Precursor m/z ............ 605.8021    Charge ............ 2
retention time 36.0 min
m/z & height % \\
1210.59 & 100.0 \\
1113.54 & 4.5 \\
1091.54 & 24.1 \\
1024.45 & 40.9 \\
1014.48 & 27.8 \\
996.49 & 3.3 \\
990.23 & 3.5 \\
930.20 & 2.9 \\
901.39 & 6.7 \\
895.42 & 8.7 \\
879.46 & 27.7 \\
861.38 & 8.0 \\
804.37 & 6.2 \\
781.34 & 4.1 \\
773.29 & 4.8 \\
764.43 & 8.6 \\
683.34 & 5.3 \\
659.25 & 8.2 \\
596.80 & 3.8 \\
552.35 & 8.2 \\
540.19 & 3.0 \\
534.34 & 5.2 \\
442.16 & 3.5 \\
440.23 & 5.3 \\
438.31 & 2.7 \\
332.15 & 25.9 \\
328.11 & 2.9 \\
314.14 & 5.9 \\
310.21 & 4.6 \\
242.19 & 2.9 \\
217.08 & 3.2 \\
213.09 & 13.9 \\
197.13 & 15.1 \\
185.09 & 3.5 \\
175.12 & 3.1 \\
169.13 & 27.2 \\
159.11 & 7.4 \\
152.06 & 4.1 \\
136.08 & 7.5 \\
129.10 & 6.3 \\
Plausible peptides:
1. PVLKNPDDPDT (prob. 99%)
PTMs: none; Molecular formula: C52H83N13O20; Monoisotopic mass: 1209.5877 Da; Precursor error: +1.6 ppm; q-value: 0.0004; Protein: Filaggrin-2 (FLG2, Q5D862); Residues whose order the peaks leave open: P6-D7, P9-D10
Peak assignments:
m/z 332.15: y3
m/z 659.25: y6
m/z 773.29: y7
m/z 901.39: y8
m/z 1014.48: y9
m/z 1113.54: y10
m/z 197.13: b2
m/z 310.21: b3
m/z 438.31: b4
m/z 552.35: b5
m/z 764.43: b7
m/z 879.46: b8
m/z 440.23: b8++
m/z 1091.54: b10
m/z 217.08: y2-H2O
m/z 314.14: y3-H2O
m/z 534.34: b5-H2O
m/z 169.13: a2
m/z 596.80: precursor-H2O++
m/z 1210.59: precursor
m/z 185.09: internal-PD-CO
m/z 213.09: internal-PD
m/z 242.19: internal-LK
m/z 328.11: internal-PDD
m/z 442.16: internal-NPDD
m/z 540.19: internal-PDDPD

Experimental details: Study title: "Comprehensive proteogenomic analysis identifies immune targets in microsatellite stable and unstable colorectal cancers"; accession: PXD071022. Taxon: Homo sapiens. Recorded for this sample: material: primary tumor tissue (colon); clinical group: colorectal adenocarcinoma; extract: HLA class I peptides (W6/32 immunoprecipitation). The peptides were measured without protease digestion. Instrument for these spectra: Orbitrap Ascend.